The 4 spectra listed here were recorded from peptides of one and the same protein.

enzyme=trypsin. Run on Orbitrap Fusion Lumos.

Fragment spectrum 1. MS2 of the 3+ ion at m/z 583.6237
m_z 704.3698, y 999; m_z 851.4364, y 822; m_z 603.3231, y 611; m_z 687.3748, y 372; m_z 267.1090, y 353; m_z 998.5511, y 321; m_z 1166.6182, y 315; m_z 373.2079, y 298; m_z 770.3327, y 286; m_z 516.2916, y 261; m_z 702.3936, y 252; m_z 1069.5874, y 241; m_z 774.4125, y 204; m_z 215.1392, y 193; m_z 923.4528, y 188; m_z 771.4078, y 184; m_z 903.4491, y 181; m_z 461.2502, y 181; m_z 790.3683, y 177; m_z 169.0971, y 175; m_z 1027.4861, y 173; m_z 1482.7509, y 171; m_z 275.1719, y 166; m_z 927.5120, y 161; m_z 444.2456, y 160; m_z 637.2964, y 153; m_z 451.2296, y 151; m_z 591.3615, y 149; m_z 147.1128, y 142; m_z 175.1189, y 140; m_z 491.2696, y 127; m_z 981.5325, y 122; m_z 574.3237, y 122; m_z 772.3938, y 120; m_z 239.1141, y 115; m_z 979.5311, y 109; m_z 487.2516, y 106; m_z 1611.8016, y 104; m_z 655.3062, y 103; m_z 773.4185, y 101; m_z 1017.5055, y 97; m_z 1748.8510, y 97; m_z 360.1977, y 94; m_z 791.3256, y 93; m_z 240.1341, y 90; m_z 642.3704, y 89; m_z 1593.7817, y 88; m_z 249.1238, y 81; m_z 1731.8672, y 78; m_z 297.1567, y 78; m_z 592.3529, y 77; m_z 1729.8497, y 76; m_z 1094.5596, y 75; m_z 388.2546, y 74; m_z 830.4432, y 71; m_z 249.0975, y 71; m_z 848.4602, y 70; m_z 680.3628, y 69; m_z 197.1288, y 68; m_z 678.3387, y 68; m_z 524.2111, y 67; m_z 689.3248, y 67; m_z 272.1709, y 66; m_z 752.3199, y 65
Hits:
  HETSSLDKFTSGVANR (confident)
Assignments:
y1+: 175.1189
a2+: 239.1141
b2-H2O+: 249.0975
internal FT: 249.1238
b2+: 267.1090
y3+: 360.1977
internal SLDK: 444.2456
y5+: 516.2916
b5-H2O+: 524.2111
y6+: 603.3231
b6-H2O+: 637.2964
b6+: 655.3062
y7+: 704.3698
b7-H2O+: 752.3199
b7+: 770.3327
y8+: 851.4364
y9+: 979.5311
b9-H2O+: 1027.4861
y10+: 1094.5596
y14+: 1482.7509
y15-H2O+: 1593.7817
y15+: 1611.8016
precursor+: 1748.8510

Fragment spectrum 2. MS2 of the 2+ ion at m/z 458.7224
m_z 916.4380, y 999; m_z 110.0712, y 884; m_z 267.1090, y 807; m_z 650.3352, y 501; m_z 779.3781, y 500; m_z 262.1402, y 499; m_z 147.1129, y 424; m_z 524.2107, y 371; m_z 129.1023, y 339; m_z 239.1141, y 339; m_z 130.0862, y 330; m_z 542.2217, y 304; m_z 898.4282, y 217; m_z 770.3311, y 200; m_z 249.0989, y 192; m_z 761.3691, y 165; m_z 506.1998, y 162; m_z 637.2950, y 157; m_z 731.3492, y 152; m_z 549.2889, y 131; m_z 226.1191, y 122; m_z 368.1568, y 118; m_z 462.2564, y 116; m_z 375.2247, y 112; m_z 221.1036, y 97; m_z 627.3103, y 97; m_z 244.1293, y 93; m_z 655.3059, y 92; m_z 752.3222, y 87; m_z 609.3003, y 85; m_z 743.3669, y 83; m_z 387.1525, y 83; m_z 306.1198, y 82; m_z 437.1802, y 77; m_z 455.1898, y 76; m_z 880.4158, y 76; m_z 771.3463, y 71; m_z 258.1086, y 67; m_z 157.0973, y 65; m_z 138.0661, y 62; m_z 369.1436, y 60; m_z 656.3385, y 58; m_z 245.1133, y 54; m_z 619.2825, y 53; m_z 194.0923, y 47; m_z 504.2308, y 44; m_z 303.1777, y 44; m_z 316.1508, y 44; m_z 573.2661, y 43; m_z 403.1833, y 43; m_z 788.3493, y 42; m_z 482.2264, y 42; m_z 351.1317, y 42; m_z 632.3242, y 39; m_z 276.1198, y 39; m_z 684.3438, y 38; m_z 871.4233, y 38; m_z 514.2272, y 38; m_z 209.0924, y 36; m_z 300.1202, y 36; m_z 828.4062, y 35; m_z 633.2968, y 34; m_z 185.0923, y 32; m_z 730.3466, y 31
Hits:
  HETSSLDK (confident)
Assignments:
immonium H: 110.0712
y1-H2O+: 129.1023
y1-NH3+: 130.0862
y1+: 147.1129
a2+: 239.1141
y2-H2O+: 244.1293
y2-NH3+: 245.1133
b2-H2O+: 249.0989
internal TSS-H2O: 258.1086
y2+: 262.1402
b2+: 267.1090
internal TSS: 276.1198
internal SLD: 316.1508
b3+: 368.1568
y3+: 375.2247
internal SSLD: 403.1833
b4-H2O+: 437.1802
b4+: 455.1898
y4+: 462.2564
a5+: 514.2272
b5-H2O+: 524.2107
b5+: 542.2217
y5+: 549.2889
a6+: 627.3103
y6-H2O+: 632.3242
b6-H2O+: 637.2950
y6+: 650.3352
b6+: 655.3059
b7-H2O+: 752.3222
y7-H2O+: 761.3691
b7+: 770.3311
y7+: 779.3781
precursor+: 916.4380

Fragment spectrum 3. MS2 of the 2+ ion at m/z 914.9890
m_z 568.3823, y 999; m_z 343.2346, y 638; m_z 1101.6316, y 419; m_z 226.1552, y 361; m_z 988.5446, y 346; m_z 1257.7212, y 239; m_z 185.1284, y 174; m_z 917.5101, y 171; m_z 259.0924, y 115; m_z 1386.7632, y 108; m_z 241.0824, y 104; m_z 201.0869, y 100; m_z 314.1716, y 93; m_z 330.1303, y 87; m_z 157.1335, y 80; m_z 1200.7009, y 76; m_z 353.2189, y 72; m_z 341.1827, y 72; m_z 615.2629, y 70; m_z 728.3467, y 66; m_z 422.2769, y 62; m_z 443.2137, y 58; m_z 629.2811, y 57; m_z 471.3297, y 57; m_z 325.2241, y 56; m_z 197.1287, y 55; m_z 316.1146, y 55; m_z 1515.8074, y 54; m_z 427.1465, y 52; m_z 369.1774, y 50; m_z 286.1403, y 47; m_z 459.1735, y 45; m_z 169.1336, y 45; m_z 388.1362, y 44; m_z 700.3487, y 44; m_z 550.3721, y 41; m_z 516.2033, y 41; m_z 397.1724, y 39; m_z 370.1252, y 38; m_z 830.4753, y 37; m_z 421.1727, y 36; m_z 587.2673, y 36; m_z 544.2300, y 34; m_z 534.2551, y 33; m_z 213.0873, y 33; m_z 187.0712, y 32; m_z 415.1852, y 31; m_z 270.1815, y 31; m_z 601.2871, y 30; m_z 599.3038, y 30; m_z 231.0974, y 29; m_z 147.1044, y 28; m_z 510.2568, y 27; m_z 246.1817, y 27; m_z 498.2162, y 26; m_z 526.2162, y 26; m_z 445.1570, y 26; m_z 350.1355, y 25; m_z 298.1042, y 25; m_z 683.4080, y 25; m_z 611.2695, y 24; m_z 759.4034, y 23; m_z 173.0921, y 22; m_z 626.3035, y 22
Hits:
  IAEEEGVIASFDPKPVK (confident)
Assignments:
a2+: 157.1335
internal PV-CO: 169.1336
internal AE-CO: 173.0921
b2+: 185.1284
internal EG: 187.0712
internal PV: 197.1287
internal AE: 201.0869
internal DP: 213.0873
internal PK: 226.1552
internal EE-CO: 231.0974
internal EE-H2O: 241.0824
y2+: 246.1817
internal EE: 259.0924
internal GVI: 270.1815
internal EGV: 286.1403
internal EEG-H2O: 298.1042
b3+: 314.1716
internal EEG: 316.1146
y3-H2O+: 325.2241
internal AEE: 330.1303
internal DPK: 341.1827
y3+: 343.2346
internal SFD: 350.1355
internal EEE-H2O: 370.1252
internal EEE: 388.1362
internal EEGV: 415.1852
internal ASFD: 421.1727
internal PKPV: 422.2769
b4+: 443.2137
internal EEEG: 445.1570
internal AEEE: 459.1735
y4+: 471.3297
y5+: 568.3823
a6+: 601.2871
b6-H2O+: 611.2695
b6+: 629.2811
y6+: 683.4080
a7+: 700.3487
b7+: 728.3467
y7+: 830.4753
y8+: 917.5101
y9+: 988.5446
y10+: 1101.6316
y11+: 1200.7009
y12+: 1257.7212
y13+: 1386.7632
y14+: 1515.8074

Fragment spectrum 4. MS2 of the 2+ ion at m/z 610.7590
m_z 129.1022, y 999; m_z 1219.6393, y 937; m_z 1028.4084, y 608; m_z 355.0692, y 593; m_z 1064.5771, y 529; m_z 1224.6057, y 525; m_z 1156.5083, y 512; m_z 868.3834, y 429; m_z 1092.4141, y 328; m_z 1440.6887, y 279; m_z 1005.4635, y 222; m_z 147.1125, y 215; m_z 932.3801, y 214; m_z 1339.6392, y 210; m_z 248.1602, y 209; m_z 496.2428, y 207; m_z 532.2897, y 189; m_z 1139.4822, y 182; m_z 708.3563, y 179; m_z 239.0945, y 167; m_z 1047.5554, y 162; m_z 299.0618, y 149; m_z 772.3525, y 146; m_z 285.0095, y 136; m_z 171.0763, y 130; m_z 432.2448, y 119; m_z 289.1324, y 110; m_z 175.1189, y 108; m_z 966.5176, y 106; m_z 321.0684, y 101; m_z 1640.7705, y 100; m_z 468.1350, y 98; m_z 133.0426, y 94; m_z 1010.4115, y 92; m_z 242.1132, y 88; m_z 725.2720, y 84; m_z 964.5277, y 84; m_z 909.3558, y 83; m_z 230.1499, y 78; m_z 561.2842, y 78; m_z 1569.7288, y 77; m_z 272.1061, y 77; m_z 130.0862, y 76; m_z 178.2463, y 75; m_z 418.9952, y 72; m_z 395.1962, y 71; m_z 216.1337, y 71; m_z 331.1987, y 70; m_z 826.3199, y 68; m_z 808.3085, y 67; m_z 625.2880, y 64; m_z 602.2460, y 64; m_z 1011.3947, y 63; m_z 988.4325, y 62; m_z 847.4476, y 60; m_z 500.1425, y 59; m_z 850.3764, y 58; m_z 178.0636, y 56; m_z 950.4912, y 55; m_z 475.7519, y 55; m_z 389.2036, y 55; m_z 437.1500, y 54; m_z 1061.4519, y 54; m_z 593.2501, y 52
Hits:
  KC(cam)C(cam)FETM(ox)TK (confident)
Assignments:
y1-H2O+: 129.1022
y1-NH3+: 130.0862
immonium C(cam): 133.0426
y1+: 147.1125
y2-H2O+: 230.1499
y2+: 248.1602
b2-NH3+: 272.1061
b2+: 289.1324
y3-CH4SO+: 331.1987
y3+: 395.1962
y4-CH4SO+: 432.2448
y4+: 496.2428
y5-CH4SO+: 561.2842
precursor-NH3++: 602.2460
y5+: 625.2880
y6-CH4SO+: 708.3563
b5+: 725.2720
y6+: 772.3525
b6-H2O+: 808.3085
b6+: 826.3199
y7-CH4SO+: 868.3834
b7-CH4SO+: 909.3558
y7+: 932.3801
b8-CH4SO+: 1010.4115
y8+: 1092.4141

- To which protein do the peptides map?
  Glutamine synthetase (g.12758, A0A1B6FKB6, Cuerna arida).

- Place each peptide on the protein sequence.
  KCCFETMTK (146-154), IAEEEGVIASFDPKPVK (259-275), HETSSLDK (335-342), HETSSLDKFTSGVANR (335-350).

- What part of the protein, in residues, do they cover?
  11% of the protein: 42 of 394 residues.